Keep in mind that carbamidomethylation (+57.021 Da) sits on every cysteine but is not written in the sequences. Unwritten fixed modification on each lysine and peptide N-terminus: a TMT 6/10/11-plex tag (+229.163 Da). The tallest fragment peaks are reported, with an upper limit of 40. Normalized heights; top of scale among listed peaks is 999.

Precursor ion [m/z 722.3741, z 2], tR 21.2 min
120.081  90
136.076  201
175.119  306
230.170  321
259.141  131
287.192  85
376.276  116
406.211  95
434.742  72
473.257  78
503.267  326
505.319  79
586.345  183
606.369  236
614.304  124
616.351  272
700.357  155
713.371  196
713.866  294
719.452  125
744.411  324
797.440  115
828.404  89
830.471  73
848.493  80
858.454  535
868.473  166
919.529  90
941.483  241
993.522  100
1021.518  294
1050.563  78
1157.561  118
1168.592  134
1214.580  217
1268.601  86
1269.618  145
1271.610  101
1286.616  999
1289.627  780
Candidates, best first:
  GSELQNYFTR	confident
Elemental formula: C61[13C]4H99N16[15N]O20
Calculated mass: 1442.7357 Da
Precursor error: -1.4 ppm
Backbone bonds with an ion: 8 of 9
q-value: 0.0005
Protein match: Uncharacterized protein (CHLRE_09g409350v5, A0A2K3DFI2)
Measured neutral mass: 1442.734 Da
Peak labels:
y1 175.12
y6 828.40
y7 941.48
y9 1157.56
b1 287.19
b3 503.27
b4 616.35
b5 744.41
b6 858.45
b7 1021.52
b8 1168.59
y2-NH3 259.14
y3-NH3 406.21
a7 993.52
prec-H2O++ 713.37
prec-NH3++ 713.87
imm. F 120.08
imm. Y 136.08
cleaved tag 230.17

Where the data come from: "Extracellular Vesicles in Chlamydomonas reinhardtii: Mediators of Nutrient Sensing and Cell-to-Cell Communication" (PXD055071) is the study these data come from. Species: Chlamydomonas reinhardtii. Conditions of this sample: material: extracellular vesicles from culture medium. The sample was digested using trypsin. The mass spectrometer used was Orbitrap Fusion, with HCD as the fragmentation method.